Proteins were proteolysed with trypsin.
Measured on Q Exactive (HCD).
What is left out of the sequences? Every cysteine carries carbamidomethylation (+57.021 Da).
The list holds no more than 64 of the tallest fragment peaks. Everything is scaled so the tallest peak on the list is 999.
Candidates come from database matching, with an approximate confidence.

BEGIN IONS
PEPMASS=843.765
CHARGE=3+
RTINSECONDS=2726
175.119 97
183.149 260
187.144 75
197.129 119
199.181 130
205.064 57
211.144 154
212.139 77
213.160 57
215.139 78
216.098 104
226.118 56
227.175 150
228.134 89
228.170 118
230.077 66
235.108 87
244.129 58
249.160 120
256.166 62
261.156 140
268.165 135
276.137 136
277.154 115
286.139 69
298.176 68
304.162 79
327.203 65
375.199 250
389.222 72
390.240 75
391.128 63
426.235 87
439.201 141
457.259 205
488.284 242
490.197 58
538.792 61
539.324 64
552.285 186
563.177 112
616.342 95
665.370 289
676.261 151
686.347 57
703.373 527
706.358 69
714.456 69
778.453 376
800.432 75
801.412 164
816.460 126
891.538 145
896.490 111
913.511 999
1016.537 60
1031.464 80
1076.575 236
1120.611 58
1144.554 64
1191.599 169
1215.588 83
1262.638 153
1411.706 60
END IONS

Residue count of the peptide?
Residues: 22.

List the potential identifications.
M[Oxidation]KYILILGDGM[Oxidation]ADYPISQLNNK (99%)

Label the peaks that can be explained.
183.149,internal-PI-28
199.181,internal-IL-28
205.064,internal-GM[Oxidation]
211.144,internal-PI
212.139,b2-64
216.098,internal-SQ
227.175,internal-IL
228.134,internal-LN
230.077,internal-GDG
244.129,y2-17
249.160,internal-YI-28
261.156,y2
276.137,b2
277.154,internal-YI
286.139,internal-LGD
298.176,internal-PIS
375.199,y3
390.240,internal-YIL
391.128,internal-DGM[Oxidation]A
426.235,internal-PISQ
439.201,b3
457.259,y8^2
488.284,y4
538.792,y9^2
552.285,b4
616.342,y5
665.370,b5
686.347,y6-17
703.373,y6
714.456,b6-64
778.453,b6
816.460,y7
891.538,b7
896.490,y8-17
913.511,y8
1076.575,y9
1120.611,b10
1191.599,y10
1262.638,y11

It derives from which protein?
Proposed homoserine kinase (Cthe_1292, A3DEZ5, Acetivibrio thermocellus), residues 1 to 22.